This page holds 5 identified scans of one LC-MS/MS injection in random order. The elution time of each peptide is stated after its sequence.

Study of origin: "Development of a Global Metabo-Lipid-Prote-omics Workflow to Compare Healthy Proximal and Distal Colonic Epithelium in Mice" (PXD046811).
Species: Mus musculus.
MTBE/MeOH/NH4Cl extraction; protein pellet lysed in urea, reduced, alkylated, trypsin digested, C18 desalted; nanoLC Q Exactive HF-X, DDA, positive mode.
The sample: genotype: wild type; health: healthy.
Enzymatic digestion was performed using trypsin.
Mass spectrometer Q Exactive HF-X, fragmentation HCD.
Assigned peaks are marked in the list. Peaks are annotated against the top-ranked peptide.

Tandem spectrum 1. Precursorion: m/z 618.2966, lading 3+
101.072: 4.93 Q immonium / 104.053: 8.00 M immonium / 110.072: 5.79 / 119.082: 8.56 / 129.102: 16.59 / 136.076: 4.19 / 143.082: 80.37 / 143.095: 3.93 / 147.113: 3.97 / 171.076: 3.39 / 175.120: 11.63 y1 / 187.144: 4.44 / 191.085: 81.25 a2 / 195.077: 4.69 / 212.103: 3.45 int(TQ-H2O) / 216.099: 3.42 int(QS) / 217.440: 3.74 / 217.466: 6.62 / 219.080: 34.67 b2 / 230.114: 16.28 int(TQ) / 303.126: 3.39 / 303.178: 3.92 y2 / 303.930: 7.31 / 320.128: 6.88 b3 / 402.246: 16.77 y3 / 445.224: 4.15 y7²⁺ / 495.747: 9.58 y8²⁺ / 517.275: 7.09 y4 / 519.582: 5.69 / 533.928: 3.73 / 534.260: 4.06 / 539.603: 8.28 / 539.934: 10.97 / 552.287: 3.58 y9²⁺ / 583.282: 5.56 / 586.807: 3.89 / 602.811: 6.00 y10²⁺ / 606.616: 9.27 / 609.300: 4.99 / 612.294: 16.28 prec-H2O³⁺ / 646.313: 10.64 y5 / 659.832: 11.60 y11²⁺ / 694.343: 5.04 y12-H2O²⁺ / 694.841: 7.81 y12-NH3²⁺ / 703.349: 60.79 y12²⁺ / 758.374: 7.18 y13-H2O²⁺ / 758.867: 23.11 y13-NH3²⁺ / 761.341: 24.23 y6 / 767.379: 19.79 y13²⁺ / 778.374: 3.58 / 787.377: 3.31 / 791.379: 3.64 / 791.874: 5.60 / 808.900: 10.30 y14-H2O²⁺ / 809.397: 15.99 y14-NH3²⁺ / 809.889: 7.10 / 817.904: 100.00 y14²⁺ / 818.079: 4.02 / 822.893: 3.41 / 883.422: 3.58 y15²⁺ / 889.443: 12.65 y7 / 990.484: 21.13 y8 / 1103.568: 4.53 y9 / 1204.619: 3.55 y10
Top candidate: SMTQSNTLTKDEDVQR (high)
Recorded at 40.9 min

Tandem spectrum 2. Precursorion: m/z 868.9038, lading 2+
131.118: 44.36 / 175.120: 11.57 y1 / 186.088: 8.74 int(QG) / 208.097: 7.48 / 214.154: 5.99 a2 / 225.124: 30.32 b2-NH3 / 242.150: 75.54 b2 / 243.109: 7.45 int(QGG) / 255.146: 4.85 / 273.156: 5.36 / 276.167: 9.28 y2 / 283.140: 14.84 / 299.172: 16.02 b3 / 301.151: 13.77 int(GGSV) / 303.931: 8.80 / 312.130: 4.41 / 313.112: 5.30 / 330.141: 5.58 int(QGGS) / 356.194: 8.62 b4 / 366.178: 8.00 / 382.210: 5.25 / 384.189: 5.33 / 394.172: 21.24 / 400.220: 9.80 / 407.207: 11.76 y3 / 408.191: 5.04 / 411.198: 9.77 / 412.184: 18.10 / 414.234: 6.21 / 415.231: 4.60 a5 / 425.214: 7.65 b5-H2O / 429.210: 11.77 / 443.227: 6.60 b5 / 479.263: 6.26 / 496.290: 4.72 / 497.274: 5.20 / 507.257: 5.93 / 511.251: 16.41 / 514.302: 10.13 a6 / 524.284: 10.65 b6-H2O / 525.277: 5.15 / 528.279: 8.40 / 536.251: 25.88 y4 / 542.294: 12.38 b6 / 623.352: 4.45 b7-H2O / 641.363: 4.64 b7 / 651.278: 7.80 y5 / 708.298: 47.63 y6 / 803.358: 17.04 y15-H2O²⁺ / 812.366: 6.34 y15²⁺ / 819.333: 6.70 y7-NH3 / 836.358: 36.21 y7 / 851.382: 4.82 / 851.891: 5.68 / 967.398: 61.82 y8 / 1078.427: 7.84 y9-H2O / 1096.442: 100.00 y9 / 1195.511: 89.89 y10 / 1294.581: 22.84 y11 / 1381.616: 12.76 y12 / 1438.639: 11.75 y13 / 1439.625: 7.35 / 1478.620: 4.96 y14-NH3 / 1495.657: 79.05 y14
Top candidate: IQGGSVVEMQGDEMTR (high)
Recorded at 61.2 min

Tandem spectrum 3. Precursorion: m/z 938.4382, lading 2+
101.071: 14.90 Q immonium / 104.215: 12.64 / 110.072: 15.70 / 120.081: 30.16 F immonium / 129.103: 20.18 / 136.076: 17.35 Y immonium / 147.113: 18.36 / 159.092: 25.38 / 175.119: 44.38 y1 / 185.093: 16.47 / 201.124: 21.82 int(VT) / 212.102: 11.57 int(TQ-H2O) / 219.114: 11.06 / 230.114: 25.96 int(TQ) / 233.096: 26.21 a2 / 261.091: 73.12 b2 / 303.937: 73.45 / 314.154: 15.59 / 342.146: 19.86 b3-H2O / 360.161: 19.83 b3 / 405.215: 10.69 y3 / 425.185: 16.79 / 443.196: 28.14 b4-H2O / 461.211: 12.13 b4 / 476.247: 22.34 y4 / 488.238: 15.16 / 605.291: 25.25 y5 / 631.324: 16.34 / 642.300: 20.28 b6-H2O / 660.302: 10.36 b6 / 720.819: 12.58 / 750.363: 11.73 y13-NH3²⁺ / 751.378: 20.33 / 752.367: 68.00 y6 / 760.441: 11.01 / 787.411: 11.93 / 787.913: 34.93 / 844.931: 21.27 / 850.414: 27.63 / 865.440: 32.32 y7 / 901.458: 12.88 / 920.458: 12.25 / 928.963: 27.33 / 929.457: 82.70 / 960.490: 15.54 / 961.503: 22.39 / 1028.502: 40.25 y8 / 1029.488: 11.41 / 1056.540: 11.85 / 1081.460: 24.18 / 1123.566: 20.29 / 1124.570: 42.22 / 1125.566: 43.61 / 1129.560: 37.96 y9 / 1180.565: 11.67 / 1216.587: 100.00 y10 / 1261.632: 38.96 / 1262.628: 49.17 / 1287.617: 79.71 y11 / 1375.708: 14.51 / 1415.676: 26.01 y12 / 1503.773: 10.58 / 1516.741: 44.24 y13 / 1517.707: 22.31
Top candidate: EMVTQASTYLFEATER (fairly high)
Recorded at 94.3 min

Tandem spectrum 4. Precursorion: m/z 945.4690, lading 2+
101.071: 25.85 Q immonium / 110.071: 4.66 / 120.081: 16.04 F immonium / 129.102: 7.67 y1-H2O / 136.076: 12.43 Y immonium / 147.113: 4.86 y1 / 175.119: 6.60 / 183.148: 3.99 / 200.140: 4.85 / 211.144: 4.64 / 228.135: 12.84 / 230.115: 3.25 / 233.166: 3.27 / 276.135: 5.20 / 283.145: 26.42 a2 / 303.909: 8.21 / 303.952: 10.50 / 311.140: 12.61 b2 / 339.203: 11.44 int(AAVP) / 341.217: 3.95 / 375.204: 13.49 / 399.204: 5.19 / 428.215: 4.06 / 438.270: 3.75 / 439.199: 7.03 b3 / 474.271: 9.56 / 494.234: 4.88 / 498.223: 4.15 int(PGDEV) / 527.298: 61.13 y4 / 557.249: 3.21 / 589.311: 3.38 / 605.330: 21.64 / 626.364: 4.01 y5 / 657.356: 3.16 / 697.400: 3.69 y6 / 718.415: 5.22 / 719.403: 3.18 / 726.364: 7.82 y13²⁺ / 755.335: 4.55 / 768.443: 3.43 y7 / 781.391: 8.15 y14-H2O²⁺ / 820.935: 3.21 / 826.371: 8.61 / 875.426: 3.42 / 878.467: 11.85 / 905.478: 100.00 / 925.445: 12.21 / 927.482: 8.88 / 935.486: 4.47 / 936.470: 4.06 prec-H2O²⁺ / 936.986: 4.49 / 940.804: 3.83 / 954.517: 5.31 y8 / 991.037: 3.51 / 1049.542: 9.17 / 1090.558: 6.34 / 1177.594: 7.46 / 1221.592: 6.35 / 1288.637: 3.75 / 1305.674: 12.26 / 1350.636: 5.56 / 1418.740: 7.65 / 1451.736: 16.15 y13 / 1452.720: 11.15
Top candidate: YFQPGDEVWAAVPPWK (high)
Recorded at 103.7 min

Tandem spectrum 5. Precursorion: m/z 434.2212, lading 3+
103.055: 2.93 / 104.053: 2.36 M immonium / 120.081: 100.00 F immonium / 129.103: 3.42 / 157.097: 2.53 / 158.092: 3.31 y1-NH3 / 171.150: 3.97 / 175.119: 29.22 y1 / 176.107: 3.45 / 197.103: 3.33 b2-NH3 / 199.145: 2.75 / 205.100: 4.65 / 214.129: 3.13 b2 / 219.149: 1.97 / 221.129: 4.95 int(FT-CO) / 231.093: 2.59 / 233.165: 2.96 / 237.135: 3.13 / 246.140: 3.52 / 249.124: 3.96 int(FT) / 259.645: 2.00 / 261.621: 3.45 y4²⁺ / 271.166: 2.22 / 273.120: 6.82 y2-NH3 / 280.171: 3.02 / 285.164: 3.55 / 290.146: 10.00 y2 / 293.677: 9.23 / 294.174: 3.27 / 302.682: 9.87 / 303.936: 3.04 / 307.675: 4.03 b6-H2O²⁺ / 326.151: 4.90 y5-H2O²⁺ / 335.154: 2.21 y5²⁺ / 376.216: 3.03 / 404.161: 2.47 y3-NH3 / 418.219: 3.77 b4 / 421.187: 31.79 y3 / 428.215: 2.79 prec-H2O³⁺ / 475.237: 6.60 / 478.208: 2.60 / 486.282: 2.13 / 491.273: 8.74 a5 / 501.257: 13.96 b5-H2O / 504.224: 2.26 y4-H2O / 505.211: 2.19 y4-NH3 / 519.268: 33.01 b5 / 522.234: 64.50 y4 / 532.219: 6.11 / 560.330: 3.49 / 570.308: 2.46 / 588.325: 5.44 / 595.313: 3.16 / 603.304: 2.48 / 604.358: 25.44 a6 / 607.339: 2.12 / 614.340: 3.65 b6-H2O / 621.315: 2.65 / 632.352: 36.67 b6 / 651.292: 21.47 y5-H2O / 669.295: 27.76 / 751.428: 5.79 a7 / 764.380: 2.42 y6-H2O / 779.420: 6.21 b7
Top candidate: GRFGTLFTMDR (high)
Recorded at 76.3 min